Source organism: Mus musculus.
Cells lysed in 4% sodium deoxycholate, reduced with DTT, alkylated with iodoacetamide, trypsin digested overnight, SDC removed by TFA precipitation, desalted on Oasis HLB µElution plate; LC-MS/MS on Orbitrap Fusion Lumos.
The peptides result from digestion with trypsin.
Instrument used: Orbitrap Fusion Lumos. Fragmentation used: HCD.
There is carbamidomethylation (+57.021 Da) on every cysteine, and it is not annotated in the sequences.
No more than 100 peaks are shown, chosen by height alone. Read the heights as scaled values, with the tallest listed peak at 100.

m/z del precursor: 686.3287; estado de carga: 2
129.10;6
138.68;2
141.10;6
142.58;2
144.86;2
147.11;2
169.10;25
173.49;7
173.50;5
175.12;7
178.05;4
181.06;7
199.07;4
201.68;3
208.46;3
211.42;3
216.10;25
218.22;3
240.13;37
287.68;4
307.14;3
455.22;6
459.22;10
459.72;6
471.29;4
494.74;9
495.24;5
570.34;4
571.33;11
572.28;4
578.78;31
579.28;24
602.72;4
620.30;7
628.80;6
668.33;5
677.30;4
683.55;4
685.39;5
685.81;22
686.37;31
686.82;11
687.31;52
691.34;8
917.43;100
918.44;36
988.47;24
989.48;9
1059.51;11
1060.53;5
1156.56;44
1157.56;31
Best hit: SQPAAPEASQTER (99%)
Molecular formula: C55H90N18O23 | Calculated monoisotopic mass: 1370.6426 Da | Precursor mass error: +0.2 ppm | Bonds covered: 7 of 12 | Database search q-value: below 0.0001 | Precursor neutral mass: 1370.643 Da
Assigned peaks:
917.43  y8
1156.56  y11
240.13  PAA internal
918.44  y8 isotope
578.78  y11^2
1157.56  y11 isotope
216.10  b2
169.10  PA internal
988.47  y9
579.28  y11^2 isotope
1059.51  y10
459.22  y8^2
989.48  y9 isotope
494.74  y9^2
691.34  y6
175.12  y1
620.30  y5
459.72  y8^2 isotope
455.22  b5
141.10  PA-CO internal
495.24  y9^2 isotope
199.07  b2-NH3